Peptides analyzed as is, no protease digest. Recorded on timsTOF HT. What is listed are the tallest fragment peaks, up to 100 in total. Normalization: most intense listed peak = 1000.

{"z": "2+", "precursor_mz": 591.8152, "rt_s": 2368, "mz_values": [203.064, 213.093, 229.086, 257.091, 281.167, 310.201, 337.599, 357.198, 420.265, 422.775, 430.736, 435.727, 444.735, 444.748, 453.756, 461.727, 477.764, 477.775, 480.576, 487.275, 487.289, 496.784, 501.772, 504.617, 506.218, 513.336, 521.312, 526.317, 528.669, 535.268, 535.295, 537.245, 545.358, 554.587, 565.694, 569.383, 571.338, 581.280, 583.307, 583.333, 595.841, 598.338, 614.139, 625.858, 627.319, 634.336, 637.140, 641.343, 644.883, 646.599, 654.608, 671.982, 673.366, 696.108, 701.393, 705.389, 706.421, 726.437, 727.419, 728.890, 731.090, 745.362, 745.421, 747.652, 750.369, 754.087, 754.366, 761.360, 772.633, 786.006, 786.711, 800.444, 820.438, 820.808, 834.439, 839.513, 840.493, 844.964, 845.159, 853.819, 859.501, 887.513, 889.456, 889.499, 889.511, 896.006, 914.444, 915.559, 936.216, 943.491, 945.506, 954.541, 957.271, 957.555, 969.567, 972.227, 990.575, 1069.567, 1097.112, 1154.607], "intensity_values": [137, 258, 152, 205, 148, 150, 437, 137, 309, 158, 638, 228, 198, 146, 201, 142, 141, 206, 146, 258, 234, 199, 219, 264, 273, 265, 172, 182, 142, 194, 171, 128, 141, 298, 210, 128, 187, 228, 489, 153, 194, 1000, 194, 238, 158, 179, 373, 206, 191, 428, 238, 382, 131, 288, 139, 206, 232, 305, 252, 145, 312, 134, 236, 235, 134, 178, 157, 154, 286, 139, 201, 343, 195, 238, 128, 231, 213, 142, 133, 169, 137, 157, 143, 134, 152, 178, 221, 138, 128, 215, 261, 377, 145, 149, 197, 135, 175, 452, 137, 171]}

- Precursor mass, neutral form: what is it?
  Evaluating 2 × (m/z − 1.00728) gives 1181.616 Da.

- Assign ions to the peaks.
  m/z 598.338: y4
m/z 726.437: y5 +K
m/z 839.513: y6 +L
m/z 420.265: y6^2
m/z 954.541: y7 +D
m/z 477.775: y7^2
m/z 1069.567: y8 +D
m/z 535.295: y8^2
m/z 229.086: b2 +[Acetyl]-AD
m/z 444.735: b7^2
m/z 435.727: b7-H2O^2
m/z 583.307: p-NH3^2

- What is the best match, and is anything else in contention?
  [Acetyl]-ADDLKRFLY
Confidence: confident
Could also be: none

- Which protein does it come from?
  Ragulator complex protein LAMTOR3 (Lamtor3, O88653), residues 2 to 10.